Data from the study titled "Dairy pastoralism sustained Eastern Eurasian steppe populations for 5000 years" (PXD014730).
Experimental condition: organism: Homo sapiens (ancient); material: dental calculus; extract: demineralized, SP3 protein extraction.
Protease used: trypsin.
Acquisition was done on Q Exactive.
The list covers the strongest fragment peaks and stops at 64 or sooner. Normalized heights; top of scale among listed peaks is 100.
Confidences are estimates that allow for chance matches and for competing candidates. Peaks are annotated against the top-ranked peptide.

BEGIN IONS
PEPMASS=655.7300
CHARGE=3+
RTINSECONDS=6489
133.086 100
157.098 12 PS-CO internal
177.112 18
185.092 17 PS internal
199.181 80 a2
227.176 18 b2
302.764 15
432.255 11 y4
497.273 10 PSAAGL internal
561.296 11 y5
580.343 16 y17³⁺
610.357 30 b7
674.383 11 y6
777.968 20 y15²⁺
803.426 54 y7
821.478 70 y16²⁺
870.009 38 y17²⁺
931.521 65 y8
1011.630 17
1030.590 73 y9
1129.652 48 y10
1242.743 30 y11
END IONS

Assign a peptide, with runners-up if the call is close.
LLPSAAGLLVVKEIESLGR
Reliability: 99%